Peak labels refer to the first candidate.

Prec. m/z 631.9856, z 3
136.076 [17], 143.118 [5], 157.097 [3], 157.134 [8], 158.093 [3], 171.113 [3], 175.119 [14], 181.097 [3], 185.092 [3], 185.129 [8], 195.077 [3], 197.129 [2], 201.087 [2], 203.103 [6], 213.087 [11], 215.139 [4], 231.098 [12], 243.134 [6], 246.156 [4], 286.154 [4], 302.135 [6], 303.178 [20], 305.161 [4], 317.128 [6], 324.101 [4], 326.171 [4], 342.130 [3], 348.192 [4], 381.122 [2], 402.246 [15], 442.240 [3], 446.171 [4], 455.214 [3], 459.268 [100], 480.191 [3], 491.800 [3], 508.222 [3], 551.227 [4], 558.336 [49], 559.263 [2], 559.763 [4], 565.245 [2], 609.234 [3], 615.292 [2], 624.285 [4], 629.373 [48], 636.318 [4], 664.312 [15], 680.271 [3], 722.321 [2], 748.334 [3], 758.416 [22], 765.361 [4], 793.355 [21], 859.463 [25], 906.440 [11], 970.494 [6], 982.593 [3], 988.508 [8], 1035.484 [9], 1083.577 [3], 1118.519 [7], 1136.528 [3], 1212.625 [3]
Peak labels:
y1 +R	175.12
y2 +A	246.16
y3 +G	303.18
y4 +V	402.25
y5 +G	459.27
y6 +V	558.34
y7 +A	629.37
y8 +E	758.42
y9 +T	859.46
y10 +E	988.51
b2 +LA	185.13
b3 +Y	348.19
b4 +C[+57.0215]	508.22
b5 +G	565.25
b6 +V	664.31
b7 +E	793.36
b8 +L	906.44
b9 +E	1035.48
b10 +T	1136.53
y1-NH3	158.09
y3-NH3	286.15
y5-NH3	442.24
y10-H2O	970.49
y11-H2O	1083.58
y12-H2O	1212.63
y15-NH3++	765.36
b10-H2O	1118.52
a2	157.13
a6	636.32
int(AV-CO)	143.12
int(GV)	157.10
int(AV)	171.11
int(EA)	201.09
int(ET-CO)	203.10
int(ET-H2O)	213.09
int(EL-CO)	215.14
int(ET)	231.10
int(EL)	243.13
int(TEA)	302.14
int(C[+57.0215]GV)	317.13
int(YC[+57.0215])	324.10
int(YC[+57.0215]G)	381.12
int(C[+57.0215]GVE)	446.17
int(YC[+57.0215]GV)	480.19
Imm-Y	136.08
Top candidate: LAYC[+57.0215]GVELETEAVGVGAR
Posterior probability: 0.99
Modified residues: carbamidomethylation on C4 | Formula: C81H132N22O28S | Precursor mass error: +2.5 ppm | Share of listed intensity explained: 90% | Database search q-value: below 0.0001 | Protein's organism: Cupriavidus necator | Observed mass: 1892.935 Da | Order not shown by the fragments: L1-A2

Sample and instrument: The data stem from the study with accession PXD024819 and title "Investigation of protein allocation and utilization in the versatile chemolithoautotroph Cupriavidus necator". The analysed material came from Cupriavidus necator H16. Sample details: strain: H16 (DSM 428); genome: GCA_000009285.2; material: whole cells; setting: chemostat steady state; medium: minimal medium, ammonium limitation (fructose carbon source); dilution rate: 0.25 per hour. Digested with trypsin. Acquisition: HCD on Q Exactive HF.